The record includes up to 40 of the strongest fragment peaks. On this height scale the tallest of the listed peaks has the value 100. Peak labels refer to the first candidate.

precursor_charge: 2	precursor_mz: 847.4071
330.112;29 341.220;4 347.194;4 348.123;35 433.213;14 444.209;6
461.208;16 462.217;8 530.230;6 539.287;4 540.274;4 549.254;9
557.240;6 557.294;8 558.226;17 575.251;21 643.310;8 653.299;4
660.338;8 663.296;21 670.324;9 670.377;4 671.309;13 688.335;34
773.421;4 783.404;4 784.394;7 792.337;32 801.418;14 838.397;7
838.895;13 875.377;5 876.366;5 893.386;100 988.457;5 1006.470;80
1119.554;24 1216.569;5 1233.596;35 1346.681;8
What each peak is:
- 347.19: y3 +AEK
- 462.22: y4 +D
- 549.25: y5 +S
- 663.30: y6 +N
- 792.34: y7 +E
- 893.39: y8 +T
- 1006.47: y9 +L
- 1119.55: y10 +L
- 1233.60: y11 +N
- 1346.68: y12 +I
- 348.12: b3 +MSE
- 461.21: b4 +I
- 575.25: b5 +N
- 688.34: b6 +L
- 801.42: b7 +L
- 444.21: y4-H2O
- 875.38: y8-H2O
- 876.37: y8-NH3
- 988.46: y9-H2O
- 1216.57: y11-NH3
- 330.11: b3-H2O
- 557.24: b5-H2O
- 558.23: b5-NH3
- 670.32: b6-H2O
- 671.31: b6-NH3
- 783.40: b7-H2O
- 784.39: b7-NH3
- 433.21: a4
- 660.34: a6
- 773.42: a7
- 838.40: p-H2O++
- 838.90: p-NH3++
- 341.22: internal-INL
Leading candidate: MSEINLLTENSDAEK
Probability correct: 99%
Modifications: none
Formula: C69H116N18O29S
Calculated monoisotopic mass: 1692.7876 Da
Intensity explained: 94%
Neutral mass: 1692.800 Da

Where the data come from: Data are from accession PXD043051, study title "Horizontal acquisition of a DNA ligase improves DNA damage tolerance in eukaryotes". In terms of species, the sample is from Adineta vaga. Recorded for this sample: material: whole animal soluble protein extract. The proteins had been digested by trypsin. Mass spectrometer used: timsTOF Pro.